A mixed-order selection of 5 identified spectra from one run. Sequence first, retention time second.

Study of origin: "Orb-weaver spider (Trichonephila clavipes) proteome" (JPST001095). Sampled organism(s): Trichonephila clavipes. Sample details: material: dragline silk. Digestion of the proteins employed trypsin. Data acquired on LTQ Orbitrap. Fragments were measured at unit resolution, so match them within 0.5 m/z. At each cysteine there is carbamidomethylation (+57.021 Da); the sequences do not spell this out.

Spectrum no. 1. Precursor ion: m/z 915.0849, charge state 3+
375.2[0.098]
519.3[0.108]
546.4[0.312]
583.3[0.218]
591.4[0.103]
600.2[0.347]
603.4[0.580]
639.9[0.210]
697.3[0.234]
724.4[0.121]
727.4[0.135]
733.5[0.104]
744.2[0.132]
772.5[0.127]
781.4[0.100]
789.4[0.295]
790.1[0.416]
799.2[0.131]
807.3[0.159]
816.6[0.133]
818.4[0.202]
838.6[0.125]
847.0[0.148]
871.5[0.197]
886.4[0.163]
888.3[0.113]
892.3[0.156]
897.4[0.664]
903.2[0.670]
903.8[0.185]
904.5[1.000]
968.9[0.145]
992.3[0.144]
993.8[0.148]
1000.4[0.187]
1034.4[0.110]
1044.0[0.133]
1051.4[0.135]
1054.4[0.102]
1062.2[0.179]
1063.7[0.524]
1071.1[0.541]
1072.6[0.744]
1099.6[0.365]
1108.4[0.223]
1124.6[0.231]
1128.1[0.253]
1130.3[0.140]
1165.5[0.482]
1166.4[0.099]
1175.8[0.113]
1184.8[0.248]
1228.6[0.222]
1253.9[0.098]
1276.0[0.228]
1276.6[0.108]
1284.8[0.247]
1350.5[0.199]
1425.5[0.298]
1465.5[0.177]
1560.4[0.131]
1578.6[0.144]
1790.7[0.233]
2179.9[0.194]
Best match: LDSGNIGSGSNQGYDLGGFDWGGNSLR [99%]
What each peak is: y(8) (904.5) | y(21)(2+) (1072.6) | y(6) (603.4) | b(21)(2+) (1071.1) | y(21)-H2O(2+) (1063.7) | y(11) (1165.5) | b(16)(2+) (790.1) | b(22)(2+) (1099.6) | b(6) (600.2) | y(5) (546.4) | y(7) (789.4) | b(23)(2+) (1128.1) | b(24)(2+) (1184.8) | y(13)(2+) (697.3) | b(26)-H2O(2+) (1276.0) | y(10) (1108.4) | b(25)(2+) (1228.6) | b(6)-NH3 or y(11)(2+) (583.3) | y(12)(2+) (639.9) | b(17)(2+) (818.4) | b(14) (1350.5) | y(16)(2+) (871.5) | b(22)-H2O (2179.9) | y(19)(2+) (1000.4) | b(21)-H2O(2+) (1062.2) | b(15) (1465.5) | y(8)-H2O (886.4) | y(15)(2+) (807.3) | b(18)(2+) (847.0) | b(20)-H2O(2+) (968.9) | b(16) (1578.6) | b(12) (1130.3) | b(8)-NH3 (727.4) | y(9) (1051.4) | y(20)(2+) (1044.0) | b(8) (744.2) | b(15)-H2O(2+) (724.4) | b(10) (888.3) | y(9)-NH3 (1034.4) | b(15)(2+) (733.5) | y(11)+i (1166.4) | y(3) (375.2)
tR = 102.8 min

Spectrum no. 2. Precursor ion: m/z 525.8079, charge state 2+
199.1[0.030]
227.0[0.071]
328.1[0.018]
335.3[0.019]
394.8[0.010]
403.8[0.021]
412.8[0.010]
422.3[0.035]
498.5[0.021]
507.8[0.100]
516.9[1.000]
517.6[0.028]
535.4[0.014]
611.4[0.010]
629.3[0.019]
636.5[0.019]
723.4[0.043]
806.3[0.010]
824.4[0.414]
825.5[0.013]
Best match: LLTSTISSTK [99%]
What each peak is: p-H2O(2+) (516.9) | y(8) (824.4) | b(2) (227.0) | y(7) (723.4) | y(4) (422.3) | a(2) (199.1) | b(5)-H2O (498.5) | y(8)-H2O(2+) (403.8) | y(3) (335.3) | y(8)+i (825.5)
tR = 55.7 min

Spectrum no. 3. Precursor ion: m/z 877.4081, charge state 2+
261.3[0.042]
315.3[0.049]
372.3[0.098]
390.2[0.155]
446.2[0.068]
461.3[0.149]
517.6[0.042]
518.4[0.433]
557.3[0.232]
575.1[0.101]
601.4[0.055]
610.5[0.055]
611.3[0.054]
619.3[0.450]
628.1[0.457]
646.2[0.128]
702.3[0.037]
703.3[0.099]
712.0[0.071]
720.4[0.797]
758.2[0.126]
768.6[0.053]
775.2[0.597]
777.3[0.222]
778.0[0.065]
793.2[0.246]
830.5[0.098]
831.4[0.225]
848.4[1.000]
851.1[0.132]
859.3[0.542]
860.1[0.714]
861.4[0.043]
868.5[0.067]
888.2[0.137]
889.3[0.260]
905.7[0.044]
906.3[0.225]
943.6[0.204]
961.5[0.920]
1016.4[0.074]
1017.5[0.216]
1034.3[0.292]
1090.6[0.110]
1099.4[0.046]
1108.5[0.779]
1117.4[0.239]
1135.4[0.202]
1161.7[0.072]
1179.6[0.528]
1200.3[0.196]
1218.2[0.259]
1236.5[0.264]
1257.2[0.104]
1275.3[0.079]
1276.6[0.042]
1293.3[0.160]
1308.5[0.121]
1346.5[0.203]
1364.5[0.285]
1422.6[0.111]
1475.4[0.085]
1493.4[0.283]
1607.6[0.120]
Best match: EAMNEAFLQTTGAENK [99%]
What each peak is: y(8) (848.4) | y(9) (961.5) | y(7) (720.4) | y(10) (1108.5) | b(7)-H2O (775.2) | y(11) (1179.6) | b(6)-H2O (628.1) | y(6) (619.3) | y(5) (518.4) | b(9) (1034.3) | b(13) (1364.5) | b(11) (1236.5) | b(8)-NH3 (889.3) | b(7) (793.2) | b(10)-H2O (1117.4) | b(5)-H2O (557.3) | b(8) (906.3) | y(8)-NH3 (831.4) | y(14)(2+) (777.3) | b(9)-NH3 (1017.5) | b(13)-H2O (1346.5) | b(10) (1135.4) | y(3) (390.2) | y(4) (461.3) | b(8)-H2O (888.2) | b(6) (646.2) | y(12) (1308.5) | b(15) (1607.6) | y(13) (1422.6) | b(5) (575.1) | b(9)-H2O (1016.4) | y(13)(2+) (712.0) | b(4) (446.2) | p-H2O(2+) (868.5) | y(2) (261.3) | b(12)-NH3 (1276.6) | y(7)-H2O (702.3)
tR = 76.3 min

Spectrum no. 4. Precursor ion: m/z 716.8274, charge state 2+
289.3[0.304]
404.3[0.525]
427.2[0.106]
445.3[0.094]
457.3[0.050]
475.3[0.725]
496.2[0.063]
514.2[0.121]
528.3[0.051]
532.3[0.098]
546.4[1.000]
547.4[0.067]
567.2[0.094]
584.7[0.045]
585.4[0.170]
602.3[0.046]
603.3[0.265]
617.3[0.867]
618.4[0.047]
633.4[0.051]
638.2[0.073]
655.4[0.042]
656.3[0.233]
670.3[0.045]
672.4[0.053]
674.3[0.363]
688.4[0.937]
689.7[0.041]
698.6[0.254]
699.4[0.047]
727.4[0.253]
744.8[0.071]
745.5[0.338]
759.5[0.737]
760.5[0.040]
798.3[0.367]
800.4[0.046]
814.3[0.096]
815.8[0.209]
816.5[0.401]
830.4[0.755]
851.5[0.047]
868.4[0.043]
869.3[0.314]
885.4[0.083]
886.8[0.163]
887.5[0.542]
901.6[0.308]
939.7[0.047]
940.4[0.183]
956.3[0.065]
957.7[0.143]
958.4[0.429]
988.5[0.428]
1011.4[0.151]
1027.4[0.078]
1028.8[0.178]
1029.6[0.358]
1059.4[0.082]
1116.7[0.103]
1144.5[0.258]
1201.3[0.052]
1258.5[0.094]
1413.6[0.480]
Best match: GGDSGASAAAAAAADGGR [99%]
What each peak is: y(6) (546.4) | y(8) (688.4) | y(7) (617.3) | y(10) (830.4) | y(9) (759.5) | y(5) (475.3) | b(12) (887.5) | y(4) (404.3) | b(13) (958.4) | y(12) (988.5) | b(11) (816.5) | b(9) (674.3) | b(14) (1029.6) | b(10) (745.5) | y(11) (901.6) | y(3) (289.3) | b(8) (603.3) | b(15) (1144.5) | b(10)-H2O (727.4) | b(9)-H2O (656.3) | b(13)-H2O (940.4) | b(8)-H2O (585.4) | b(7)-H2O (514.2) | b(6)-H2O (427.2) | y(14) (1116.7) | b(7) (532.3) | b(6) (445.3) | b(17) (1258.5) | y(6)+i (547.4) | y(6)-H2O (528.3) | y(5)-H2O (457.3) | y(7)+i (618.4) | y(15)(2+) (602.3) | y(9)+i (760.5)
tR = 56.0 min

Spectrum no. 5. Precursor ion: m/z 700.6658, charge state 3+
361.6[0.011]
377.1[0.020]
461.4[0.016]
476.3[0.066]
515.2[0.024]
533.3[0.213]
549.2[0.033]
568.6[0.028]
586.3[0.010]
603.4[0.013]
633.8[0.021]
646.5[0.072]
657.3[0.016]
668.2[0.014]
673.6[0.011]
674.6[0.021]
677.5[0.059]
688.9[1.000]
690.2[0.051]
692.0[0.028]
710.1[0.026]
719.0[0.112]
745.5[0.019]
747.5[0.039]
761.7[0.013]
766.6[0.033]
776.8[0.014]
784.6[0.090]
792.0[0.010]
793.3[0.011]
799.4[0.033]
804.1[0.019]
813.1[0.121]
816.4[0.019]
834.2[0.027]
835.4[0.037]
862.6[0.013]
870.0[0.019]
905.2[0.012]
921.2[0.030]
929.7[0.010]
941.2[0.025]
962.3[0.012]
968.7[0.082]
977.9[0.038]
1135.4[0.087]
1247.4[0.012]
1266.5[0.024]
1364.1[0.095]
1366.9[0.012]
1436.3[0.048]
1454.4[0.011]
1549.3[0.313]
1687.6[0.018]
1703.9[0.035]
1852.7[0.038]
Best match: TGAFTADQLDDMSTIGDTLK [85%]; or TGAFTADQLDDMSTIGDTIK [15%]
Leucine and isoleucine cannot be told apart here.
What each peak is for the leading candidate: y(5) (533.3) | b(16)(2+) (813.1) | y(13)(2+) or b(14)-H2O(2+) (719.0) | b(15)(2+) (784.6) | b(11) (1135.4) | b(19)-H2O(2+) (968.7) | y(4) (476.3) | b(13)(2+) (677.5) | y(7) (747.5) | b(6) (549.2) | b(18)(2+) (921.2) | b(11)(2+) (568.6) | b(12) (1266.5) | y(5)-H2O (515.2) | b(12)(2+) (633.8) | b(4) (377.1)
tR = 98.9 min